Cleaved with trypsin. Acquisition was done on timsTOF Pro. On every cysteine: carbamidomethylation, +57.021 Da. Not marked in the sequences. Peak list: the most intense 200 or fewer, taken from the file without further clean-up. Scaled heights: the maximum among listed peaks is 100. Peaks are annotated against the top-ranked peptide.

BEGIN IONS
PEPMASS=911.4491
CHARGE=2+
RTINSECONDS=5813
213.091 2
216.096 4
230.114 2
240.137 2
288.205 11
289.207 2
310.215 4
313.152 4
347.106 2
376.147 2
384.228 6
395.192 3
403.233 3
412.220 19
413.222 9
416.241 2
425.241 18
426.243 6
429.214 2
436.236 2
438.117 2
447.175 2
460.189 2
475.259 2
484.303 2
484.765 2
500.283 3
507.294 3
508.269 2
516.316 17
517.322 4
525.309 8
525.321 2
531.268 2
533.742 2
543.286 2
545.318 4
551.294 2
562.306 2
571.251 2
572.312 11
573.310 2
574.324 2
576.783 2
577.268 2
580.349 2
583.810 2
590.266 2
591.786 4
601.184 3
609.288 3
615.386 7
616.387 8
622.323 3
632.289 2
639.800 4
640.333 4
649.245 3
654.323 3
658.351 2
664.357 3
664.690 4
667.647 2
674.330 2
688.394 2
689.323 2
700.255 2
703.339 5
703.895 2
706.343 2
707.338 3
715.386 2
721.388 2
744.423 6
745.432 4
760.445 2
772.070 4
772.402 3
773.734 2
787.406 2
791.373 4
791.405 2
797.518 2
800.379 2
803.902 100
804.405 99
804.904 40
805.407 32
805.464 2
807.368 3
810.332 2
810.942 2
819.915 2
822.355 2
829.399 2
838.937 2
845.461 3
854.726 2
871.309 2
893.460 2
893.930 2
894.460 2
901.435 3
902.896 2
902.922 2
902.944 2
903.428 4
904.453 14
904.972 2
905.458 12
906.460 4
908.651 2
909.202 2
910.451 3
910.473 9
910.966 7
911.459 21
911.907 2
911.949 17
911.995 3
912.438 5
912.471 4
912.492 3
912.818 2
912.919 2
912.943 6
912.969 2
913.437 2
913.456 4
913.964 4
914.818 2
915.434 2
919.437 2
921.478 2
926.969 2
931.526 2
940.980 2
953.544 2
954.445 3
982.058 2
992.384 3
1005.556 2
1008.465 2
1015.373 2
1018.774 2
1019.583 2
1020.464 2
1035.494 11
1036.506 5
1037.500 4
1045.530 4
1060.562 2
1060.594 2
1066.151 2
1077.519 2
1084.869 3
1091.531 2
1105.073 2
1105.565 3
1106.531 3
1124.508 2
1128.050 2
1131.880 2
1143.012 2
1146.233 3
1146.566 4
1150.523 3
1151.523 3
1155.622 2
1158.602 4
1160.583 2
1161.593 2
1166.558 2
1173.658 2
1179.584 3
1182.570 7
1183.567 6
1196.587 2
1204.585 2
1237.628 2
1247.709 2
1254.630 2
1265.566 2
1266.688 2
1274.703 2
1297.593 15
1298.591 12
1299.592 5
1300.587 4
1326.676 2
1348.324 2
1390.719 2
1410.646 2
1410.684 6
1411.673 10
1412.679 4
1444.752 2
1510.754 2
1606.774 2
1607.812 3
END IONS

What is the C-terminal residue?
Residue: arginine (R).

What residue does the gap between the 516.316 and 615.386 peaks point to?
The gap is 99.070, which matches valine (V), residue mass 99.068.

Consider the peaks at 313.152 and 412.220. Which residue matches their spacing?
Measured gap 99.068 versus residue mass 99.068: a match to valine (V).

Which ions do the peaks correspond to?
- y2+ +IR, 288.205
- y3+ +D, 403.233
- y4+ +L, 516.316
- y5+ +V, 615.386
- y6+ +E, 744.423
- y7+ +C, 904.453
- y8+ +M, 1035.494
- y9+ +F, 1182.570
- y9++, 591.786
- y10+ +D, 1297.593
- y11+ +I, 1410.684
- y13+ +PV, 1606.774
- y13++, 803.902
- b2+ +SQ, 216.096
- b3+ +P, 313.152
- b4+ +V, 412.220
- b5+ +I, 525.309
- b6+ +D, 640.333
- b7+ +F, 787.406
- b4-NH3+, 395.192
- b5-H2O+, 507.294
- b5-NH3+, 508.269
- b6-H2O+, 622.323
- a4+, 384.228
- p-NH3++, 902.922
- internal PVI, 310.215
- internal PVID, 425.241
- internal VIDF, 475.259
- internal PVIDF, 572.312
- y2+ iso1, 289.207
- b4+ iso1, 413.222
- internal PVID iso1, 426.243
- y4+ iso1, 517.322
- internal PVIDF iso1, 573.310
- y6+ iso1, 745.432
- y13++ iso1, 804.405
- y13++ iso2, 804.904
- y13++ iso3, 805.407
- p-NH3++ iso1, 903.428
- y7+ iso1, 905.458
- y7+ iso2, 906.460
- y8+ iso1, 1036.506
- y8+ iso2, 1037.500
- y9+ iso1, 1183.567
- y10+ iso1, 1298.591
- y10+ iso2, 1299.592
- y10+ iso3, 1300.587

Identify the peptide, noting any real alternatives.
SQPVIDFMCEVLDIR 0.99

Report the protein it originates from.
Protein argonaute-1 (EDS130_LOCUS2911, A0A813Q6S3, Adineta ricciae), residues 1606 to 1620 (other genes whose proteins hold it: 17).

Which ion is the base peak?
m/z 803.902 corresponds to y13++, i.e. the last 13 residues (PVIDFMCEVLDIR), charge 2+.

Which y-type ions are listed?
y2, y3, y4, y5, y6, y7, y8, y9, y10, y11 and y13.

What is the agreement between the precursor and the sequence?
By calculation the m/z is 911.4473, which means an error of +2.0 ppm.